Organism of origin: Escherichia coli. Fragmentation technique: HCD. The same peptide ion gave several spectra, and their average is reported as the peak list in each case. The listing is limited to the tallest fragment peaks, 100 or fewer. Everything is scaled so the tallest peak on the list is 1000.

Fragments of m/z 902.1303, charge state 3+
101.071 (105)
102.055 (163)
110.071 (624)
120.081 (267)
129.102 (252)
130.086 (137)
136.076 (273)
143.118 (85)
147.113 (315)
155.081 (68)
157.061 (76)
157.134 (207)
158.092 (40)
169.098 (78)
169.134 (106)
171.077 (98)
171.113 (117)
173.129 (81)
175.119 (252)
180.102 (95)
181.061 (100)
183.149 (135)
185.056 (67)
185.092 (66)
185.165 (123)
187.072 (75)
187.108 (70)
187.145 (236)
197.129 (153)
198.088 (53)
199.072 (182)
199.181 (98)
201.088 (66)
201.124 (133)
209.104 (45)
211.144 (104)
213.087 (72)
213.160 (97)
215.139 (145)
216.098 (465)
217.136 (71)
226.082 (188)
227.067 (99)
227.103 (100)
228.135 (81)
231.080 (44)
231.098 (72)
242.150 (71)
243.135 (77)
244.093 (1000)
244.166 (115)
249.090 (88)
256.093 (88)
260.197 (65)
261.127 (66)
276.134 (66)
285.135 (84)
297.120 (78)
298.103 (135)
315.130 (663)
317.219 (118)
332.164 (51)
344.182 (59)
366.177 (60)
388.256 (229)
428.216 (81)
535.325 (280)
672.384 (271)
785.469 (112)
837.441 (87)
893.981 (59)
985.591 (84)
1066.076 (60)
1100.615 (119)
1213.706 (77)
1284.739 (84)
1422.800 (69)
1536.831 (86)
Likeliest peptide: NEALM(+15.99)TEILHDHAIDTVIHFAGLK (near certain)
Modified residues: oxidation on M5; Intensity explained: 70%; Protein's organism: Escherichia coli; Stretches of unproven order: N1-E2, M5-I8, D11-H12, T16-V17
What each peak is: 147.11 = y1, 260.20 = y2, 317.22 = y3, 388.26 = y4, 535.33 = y5, 672.38 = y6, 785.47 = y7, 985.59 = y9, 1100.62 = y10, 1213.71 = y11, 1284.74 = y12, 1536.83 = y14, 837.44 = y15++, 893.98 = y16++, 244.09 = b2, 315.13 = b3, 428.22 = b4, 129.10 = y1-H2O, 130.09 = y1-NH3, 226.08 = b2-H2O, 227.07 = b2-NH3, 297.12 = b3-H2O, 298.10 = b3-NH3, 216.10 = a2, 143.12 = internal GL-CO, 171.11 = internal GL, 173.13 = internal TV-CO, 185.17 = internal VI-CO, 201.09 = internal EA, 201.12 = internal TV, 209.10 = internal HA, 213.09 = internal TE-H2O, 213.16 = internal VI, 215.14 = internal EI-CO, 231.08 = internal M(+15.99)T-H2O, 231.10 = internal TE, 242.15 = internal AGL, 243.14 = internal EI, 249.09 = internal M(+15.99)T, 261.13 = internal LM(+15.99), 276.13 = internal FAG, 285.14 = internal HF, 332.16 = internal ALM(+15.99), 344.18 = internal TEI, 366.18 = internal LHD, 102.06 = E immonium, 110.07 = H immonium, 120.08 = F immonium